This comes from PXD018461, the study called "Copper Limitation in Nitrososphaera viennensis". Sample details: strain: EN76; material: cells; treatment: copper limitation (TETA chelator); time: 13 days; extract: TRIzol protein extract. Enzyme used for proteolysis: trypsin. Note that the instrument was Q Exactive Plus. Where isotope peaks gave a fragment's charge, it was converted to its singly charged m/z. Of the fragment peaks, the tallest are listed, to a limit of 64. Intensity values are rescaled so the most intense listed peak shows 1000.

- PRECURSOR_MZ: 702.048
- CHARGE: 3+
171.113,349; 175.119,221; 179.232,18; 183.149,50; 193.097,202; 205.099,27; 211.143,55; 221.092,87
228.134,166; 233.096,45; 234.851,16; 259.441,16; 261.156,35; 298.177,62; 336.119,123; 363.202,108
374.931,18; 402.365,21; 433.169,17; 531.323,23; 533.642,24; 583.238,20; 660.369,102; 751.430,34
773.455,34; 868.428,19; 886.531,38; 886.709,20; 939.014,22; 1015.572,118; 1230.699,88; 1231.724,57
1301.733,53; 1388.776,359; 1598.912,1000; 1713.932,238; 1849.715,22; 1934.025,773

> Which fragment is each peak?
b2 171.11, y1 175.12, PL-CO internal 183.15, GY-CO internal 193.10, PL internal 211.14, GY internal 221.09, b3 228.13, PLS internal 298.18, GYD internal 336.12, GYDP internal 433.17, y4 531.32, y5 660.37, y13^2+ 751.43, y6 773.46, y7 886.53, y16^2+ 939.01, y8 1015.57, y10 1230.70, y11 1301.73, y12 1388.78, y14 1598.91, y15 1713.93, y17 1934.03

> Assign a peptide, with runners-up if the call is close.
{"AVGYDPLSASKELIEKLDR": "99%"}

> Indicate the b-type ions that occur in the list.
b2 and b3.

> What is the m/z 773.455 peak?
mz=773.455; ion=y6; description=the last 6 residues (IEKLDR), charge 1+

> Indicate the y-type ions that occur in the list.
y1, y4, y5, y6, y7, y8, y10, y11, y12, y13, y14, y15, y16 and y17.